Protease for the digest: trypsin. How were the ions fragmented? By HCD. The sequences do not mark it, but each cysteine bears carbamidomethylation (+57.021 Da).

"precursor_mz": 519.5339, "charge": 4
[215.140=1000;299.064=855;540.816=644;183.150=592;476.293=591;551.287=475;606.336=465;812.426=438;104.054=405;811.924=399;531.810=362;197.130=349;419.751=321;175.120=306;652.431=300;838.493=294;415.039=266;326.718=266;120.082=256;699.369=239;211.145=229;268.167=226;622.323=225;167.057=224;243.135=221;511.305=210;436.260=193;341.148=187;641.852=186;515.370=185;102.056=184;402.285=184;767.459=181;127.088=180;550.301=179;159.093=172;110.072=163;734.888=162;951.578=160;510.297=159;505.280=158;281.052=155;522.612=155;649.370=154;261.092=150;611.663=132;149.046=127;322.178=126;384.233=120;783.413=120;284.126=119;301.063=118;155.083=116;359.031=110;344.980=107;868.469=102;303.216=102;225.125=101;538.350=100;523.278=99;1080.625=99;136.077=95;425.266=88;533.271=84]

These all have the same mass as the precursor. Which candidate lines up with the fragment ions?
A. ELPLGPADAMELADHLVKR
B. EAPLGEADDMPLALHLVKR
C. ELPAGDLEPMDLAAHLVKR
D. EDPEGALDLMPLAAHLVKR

A (ELPLGPADAMELADHLVKR). The b and y ion matches total 25 for A, 6 for B, 9 for C and 6 for D.

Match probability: 99%
Fragment assignments: 215.140 (a2) | 540.816 (y9(2+)) | 183.150 (int. LP-CO) | 476.293 (y8(2+)) | 551.287 (int. PLGPAD) | 606.336 (y10(2+)) | 812.426 (y15(2+) isotope) | 104.054 (Imm-M) | 811.924 (y15(2+)) | 531.810 (y9-H2O(2+)) | 419.751 (y7(2+)) | 175.120 (y1) | 652.431 (y5) | 838.493 (y7) | 326.718 (y5(2+)) | 699.369 (y12(2+)) | 211.145 (int. LP) | 268.167 (int. PLG) | 243.135 (b2) | 436.260 (int. PLGPA) | 341.148 (int. GPAD) | 641.852 (y11(2+)) | 515.370 (y4) | 102.056 (a1) | 402.285 (y3) | 767.459 (y6) | 127.088 (int. GP-CO) | 110.072 (Imm-H) | 734.888 (y13(2+)) | 951.578 (y8) | 510.297 (b5) | 522.612 (y14(3+)) | 261.092 (int. ME) | 611.663 (y17(3+)) | 322.178 (b3-H2O) | 384.233 (y6(2+)) | 783.413 (y14(2+)) | 284.126 (int. PAD) | 155.083 (int. GP) | 868.469 (y16(2+)) | 303.216 (y2) | 225.125 (b2-H2O) | 1080.625 (y9)